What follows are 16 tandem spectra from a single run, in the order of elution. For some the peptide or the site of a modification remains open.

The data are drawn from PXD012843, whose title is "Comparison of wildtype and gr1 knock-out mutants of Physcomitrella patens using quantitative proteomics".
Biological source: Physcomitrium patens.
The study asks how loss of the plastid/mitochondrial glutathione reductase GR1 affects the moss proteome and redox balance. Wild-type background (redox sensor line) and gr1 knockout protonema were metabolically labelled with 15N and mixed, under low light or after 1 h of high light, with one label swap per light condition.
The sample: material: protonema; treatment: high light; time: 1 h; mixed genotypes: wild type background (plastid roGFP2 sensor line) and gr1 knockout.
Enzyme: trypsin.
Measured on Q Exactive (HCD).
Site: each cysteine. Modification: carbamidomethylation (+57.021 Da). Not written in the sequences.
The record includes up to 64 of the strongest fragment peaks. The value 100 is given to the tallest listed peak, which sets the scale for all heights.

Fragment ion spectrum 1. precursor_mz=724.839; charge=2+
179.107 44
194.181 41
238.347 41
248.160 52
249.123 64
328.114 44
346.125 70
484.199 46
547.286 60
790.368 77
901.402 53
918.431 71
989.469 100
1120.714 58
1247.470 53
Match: ETDLAQQDGVESR selected as M+1
ID confidence: 90%
Matched peaks: 547.286 [y5], 790.368 [y7], 918.431 [y8], 989.469 [y9], 346.125 [b3], 901.402 [b8], 328.114 [b3-H2O]

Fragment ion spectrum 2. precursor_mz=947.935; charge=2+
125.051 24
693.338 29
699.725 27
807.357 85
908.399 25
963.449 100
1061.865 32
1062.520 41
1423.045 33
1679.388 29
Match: MVGENTEAVGVGGGSGSSGNK selected as M+1
ID confidence: 60%
Matched peaks: 807.357 [y10], 963.449 [y12], 1062.520 [y13]

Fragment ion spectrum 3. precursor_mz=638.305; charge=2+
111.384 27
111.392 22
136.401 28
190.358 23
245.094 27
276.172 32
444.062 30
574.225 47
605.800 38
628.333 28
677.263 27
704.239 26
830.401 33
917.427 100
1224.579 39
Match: M(ox)PISSDLENPR selected as M+1
ID confidence: 85%
Matched peaks: 628.333 [y5], 830.401 [y7], 917.427 [y8], 245.094 [b2]

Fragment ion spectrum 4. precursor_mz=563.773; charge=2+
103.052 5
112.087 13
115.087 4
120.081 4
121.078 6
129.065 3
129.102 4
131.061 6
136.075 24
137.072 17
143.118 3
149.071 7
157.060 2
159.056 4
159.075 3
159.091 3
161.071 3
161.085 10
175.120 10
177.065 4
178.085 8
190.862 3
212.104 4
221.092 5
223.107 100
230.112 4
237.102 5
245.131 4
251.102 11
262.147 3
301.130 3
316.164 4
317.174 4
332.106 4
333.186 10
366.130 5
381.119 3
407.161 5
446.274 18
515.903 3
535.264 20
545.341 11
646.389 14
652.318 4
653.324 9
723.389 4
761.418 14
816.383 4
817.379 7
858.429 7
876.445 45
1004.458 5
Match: SYDDTVISAR
ID confidence: 99%
Matched peaks: 175.120 [y1], 333.186 [y3], 446.274 [y4], 545.341 [y5], 646.389 [y6], 761.418 [y7], 876.445 [y8], 251.102 [b2], 366.130 [b3], 316.164 [y3-NH3], 858.429 [y8-H2O], 223.107 [a2], 159.075 [internal-SA], 112.087 [imm R-NH3], 136.075 [imm Y]

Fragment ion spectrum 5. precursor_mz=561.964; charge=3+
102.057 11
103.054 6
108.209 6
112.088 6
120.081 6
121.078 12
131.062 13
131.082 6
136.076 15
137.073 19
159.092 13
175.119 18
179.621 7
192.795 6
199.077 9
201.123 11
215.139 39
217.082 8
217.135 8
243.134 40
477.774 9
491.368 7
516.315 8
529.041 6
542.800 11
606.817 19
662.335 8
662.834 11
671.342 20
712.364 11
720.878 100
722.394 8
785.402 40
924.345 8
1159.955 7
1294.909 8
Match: IEVEEERNPAVIER selected as M+1
ID confidence: 99%
Matched peaks: 175.119 [y1], 516.315 [y4], 477.774 [y8²⁺], 606.817 [y10²⁺], 671.342 [y11²⁺], 720.878 [y12²⁺], 785.402 [y13²⁺], 243.134 [b2], 662.335 [y11-H2O²⁺], 662.834 [y11-NH3²⁺], 712.364 [y12-NH3²⁺], 215.139 [a2], 112.088 [imm R-NH3]

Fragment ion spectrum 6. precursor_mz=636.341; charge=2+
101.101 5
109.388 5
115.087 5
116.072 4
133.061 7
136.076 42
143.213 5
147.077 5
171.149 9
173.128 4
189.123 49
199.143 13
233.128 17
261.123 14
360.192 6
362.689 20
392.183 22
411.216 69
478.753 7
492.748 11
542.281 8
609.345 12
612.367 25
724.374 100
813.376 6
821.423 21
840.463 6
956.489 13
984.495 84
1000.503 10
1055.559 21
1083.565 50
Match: RPAANVDPYVVA
ID confidence: 80%
Matched peaks: 189.123 [y2], 609.345 [b6], 724.374 [b7], 362.689 [b7²⁺], 821.423 [b8], 411.216 [b8²⁺], 984.495 [b9], 492.748 [b9²⁺], 1083.565 [b10], 542.281 [b10²⁺], 1000.503 [y10-H2O], 956.489 [a9], 1055.559 [a10], 171.149 [internal-VV-CO], 199.143 [internal-VV], 233.128 [internal-PY-CO], 261.123 [internal-PY], 360.192 [internal-PYV], 136.076 [imm Y]

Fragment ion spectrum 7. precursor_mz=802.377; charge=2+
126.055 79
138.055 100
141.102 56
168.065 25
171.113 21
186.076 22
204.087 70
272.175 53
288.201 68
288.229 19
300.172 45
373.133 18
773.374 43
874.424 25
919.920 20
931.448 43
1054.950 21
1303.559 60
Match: LWAEGDGTSPDADLR selected as M+1
ID confidence: 90%
Matched peaks: 288.201 [y2], 773.374 [y7], 874.424 [y8], 931.448 [y9], 1303.559 [y13], 300.172 [b2], 272.175 [a2], 373.133 [internal-AEGD]

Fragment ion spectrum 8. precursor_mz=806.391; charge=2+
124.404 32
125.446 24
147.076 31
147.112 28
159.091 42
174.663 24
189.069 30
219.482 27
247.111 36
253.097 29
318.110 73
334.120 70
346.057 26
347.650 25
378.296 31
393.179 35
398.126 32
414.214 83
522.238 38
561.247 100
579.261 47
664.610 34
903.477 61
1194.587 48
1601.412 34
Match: MGEVYQGEITDGALK selected as M+1
ID confidence: 85%
Matched peaks: 147.112 [y1], 903.477 [y9], 1194.587 [y11], 189.069 [b2], 318.110 [b3]

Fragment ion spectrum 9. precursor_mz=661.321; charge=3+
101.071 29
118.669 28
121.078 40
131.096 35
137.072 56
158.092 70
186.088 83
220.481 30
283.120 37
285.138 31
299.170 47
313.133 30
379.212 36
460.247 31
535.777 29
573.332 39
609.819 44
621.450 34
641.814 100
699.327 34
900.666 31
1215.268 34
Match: NALGLDDPDAAAM(ox)HIEVGR selected as M+1
ID confidence: 90%
Matched peaks: 460.247 [y4], 573.332 [y5], 535.777 [y10²⁺], 641.814 [y12²⁺], 186.088 [b2], 299.170 [b3], 699.327 [b7], 158.092 [a2]

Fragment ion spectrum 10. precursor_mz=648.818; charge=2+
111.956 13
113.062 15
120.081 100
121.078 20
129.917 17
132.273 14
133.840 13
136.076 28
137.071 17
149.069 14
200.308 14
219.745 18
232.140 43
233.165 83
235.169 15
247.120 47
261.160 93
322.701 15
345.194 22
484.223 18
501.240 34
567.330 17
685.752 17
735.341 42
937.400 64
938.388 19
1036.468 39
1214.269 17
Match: FLVSDSFPGN(deam)GR
ID confidence: 85%
Matched peaks: 232.140 [y2], 501.240 [y5], 735.341 [y7], 937.400 [y9], 1036.468 [y10], 261.160 [b2], 233.165 [a2], 120.081 [imm F]

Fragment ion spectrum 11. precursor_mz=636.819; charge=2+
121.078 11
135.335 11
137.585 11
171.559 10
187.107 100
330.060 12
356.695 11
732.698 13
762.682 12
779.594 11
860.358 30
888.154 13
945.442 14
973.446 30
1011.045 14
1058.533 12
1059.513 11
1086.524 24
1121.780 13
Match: DRVDMDQILPA
ID confidence: 80%
Matched peaks: 187.107 [y2], 860.358 [b7], 973.446 [b8], 1086.524 [b9], 945.442 [a8], 1058.533 [a9]

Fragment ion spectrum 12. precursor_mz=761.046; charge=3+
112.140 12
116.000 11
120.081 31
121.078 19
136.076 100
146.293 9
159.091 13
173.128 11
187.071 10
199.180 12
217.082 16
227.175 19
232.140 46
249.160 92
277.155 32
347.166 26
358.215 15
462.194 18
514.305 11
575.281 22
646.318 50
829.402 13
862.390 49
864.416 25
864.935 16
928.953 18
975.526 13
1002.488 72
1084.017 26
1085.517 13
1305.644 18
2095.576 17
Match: LYFEARPLEEGLSEAIDDGR selected as M+1
ID confidence: 99%
Matched peaks: 232.140 [y2], 347.166 [y3], 462.194 [y4], 575.281 [y5], 646.318 [y6], 862.390 [y8], 928.953 [y17²⁺], 1002.488 [y18²⁺], 1084.017 [y19²⁺], 277.155 [b2], 1305.644 [b11], 249.160 [a2], 187.071 [internal-EG], 217.082 [internal-SE], 120.081 [imm F], 136.076 [imm Y]

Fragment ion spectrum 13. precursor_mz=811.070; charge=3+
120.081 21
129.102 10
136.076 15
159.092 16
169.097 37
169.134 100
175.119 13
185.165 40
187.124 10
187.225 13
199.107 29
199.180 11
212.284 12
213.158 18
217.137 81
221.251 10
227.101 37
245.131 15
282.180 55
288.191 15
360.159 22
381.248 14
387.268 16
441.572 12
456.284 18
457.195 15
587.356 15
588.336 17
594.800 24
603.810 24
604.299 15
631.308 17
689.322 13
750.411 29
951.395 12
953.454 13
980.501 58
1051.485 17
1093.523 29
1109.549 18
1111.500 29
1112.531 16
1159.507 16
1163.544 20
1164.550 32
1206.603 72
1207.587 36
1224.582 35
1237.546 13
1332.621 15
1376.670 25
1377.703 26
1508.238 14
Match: LMDIDSEHLGIPETEYEAIVR selected as M+1
ID confidence: 99%
Matched peaks: 175.119 [y1], 387.268 [y3], 587.356 [y5], 750.411 [y6], 980.501 [y8], 1109.549 [y9], 1206.603 [y10], 603.810 [y10²⁺], 1093.523 [y19²⁺], 245.131 [b2], 360.159 [b3], 1111.500 [b10], 1224.582 [b11], 594.800 [y10-H2O²⁺], 217.137 [a2], 381.248 [internal-LGIP], 457.195 [internal-PETE], 136.076 [imm Y]

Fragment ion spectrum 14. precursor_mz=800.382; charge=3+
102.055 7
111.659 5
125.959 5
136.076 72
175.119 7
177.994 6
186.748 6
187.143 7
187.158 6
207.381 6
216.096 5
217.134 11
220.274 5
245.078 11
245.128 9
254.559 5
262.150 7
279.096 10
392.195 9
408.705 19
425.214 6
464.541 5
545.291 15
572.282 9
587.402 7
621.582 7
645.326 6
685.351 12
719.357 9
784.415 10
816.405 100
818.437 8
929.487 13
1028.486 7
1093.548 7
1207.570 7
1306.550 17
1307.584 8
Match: AAEKGEVVDEYDYLPFFYSR selected as M+1
ID confidence: 99%
Matched peaks: 175.119 [y1], 262.150 [y2], 425.214 [y3], 572.282 [y4], 719.357 [y5], 816.405 [y6], 408.705 [y6²⁺], 929.487 [y7], 1207.570 [y9], 685.351 [b7], 784.415 [b8], 1028.486 [b10], 217.134 [internal-PF-CO], 245.078 [internal-DE], 245.128 [internal-PF], 279.096 [internal-YD], 392.195 [internal-PFF], 102.055 [imm E], 136.076 [imm Y]

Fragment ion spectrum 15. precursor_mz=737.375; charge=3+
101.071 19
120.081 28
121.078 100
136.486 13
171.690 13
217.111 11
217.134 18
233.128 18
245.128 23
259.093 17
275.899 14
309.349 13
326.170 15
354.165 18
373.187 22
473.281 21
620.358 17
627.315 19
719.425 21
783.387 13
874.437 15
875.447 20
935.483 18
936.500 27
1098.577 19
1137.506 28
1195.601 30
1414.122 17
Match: EEIAPTPFQPYSEVFGLQR selected as M+2
ID confidence: 90%
Matched peaks: 473.281 [y4], 620.358 [y5], 719.425 [y6], 935.483 [y8], 1098.577 [y9], 1195.601 [y10], 259.093 [b2], 874.437 [y15-H2O²⁺], 354.165 [b3-H2O], 373.187 [internal-PFQ], 101.071 [imm Q], 120.081 [imm F]

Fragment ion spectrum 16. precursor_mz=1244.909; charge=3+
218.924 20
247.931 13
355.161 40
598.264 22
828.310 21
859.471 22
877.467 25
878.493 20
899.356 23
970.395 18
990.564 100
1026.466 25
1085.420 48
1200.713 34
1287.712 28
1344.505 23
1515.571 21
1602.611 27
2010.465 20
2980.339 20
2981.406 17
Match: SDPIIHTLLPLSPAGEVCDISGNCVDAADDEM(ox)FR selected as M+2
ID confidence: 90%
Matched peaks: 598.264 [y4], 828.310 [y6], 899.356 [y7], 970.395 [y8], 1085.420 [y9], 1344.505 [y11], 1515.571 [y13], 1602.611 [y14], 877.467 [b8], 990.564 [b9], 1200.713 [b11], 1287.712 [b12], 859.471 [b8-H2O], 355.161 [internal-PAGE]